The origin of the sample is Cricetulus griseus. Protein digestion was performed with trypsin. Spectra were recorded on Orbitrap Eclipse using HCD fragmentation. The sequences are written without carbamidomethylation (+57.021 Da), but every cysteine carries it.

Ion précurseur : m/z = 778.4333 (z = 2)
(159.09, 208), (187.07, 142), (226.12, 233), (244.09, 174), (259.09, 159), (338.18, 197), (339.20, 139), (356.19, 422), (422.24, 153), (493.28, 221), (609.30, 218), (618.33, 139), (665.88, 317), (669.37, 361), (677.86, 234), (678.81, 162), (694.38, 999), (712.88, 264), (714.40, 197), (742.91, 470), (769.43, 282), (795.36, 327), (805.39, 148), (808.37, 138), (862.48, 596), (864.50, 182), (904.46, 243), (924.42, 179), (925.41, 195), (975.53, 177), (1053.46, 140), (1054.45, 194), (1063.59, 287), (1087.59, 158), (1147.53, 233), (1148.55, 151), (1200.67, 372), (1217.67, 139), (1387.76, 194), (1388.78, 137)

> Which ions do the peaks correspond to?
y3 +HSL = 356.19 | y6 +PQL = 694.38 | y8 +GL = 864.50 | y10 +AQ = 1063.59 | y13²⁺ +PGL = 665.88 | y14 +G = 1387.76 | y15²⁺ +P = 742.91 | b3 +APG = 226.12 | b6 +PGL = 493.28 | b10 = 862.48 | b12 +PQ = 1087.59 | b13 +L = 1200.67 | b14²⁺ +H = 669.37 | b15²⁺ +S = 712.88 | y3-H2O = 338.18 | y9-NH3 = 975.53 | p-H2O²⁺ = 769.43 | internal LPQ = 339.20 | internal PGPGL = 422.24

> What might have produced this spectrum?
APGPGLAQGLPQLHSL (0.99)

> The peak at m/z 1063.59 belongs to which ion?
You are looking at y10 at m/z 1063.59, which corresponds to the last 10 residues (AQGLPQLHSL), charge 1+.

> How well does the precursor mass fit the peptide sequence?
Using the theoretical m/z of 778.4332, one obtains an error of +0.1 ppm.

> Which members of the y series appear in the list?
y3, y6, y8, y10, y13, y14 and y15.

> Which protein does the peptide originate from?
Leucine rich repeat containing 47 (A0A8C2M7L6), residues 126 to 141 (other genes whose proteins hold it: 2).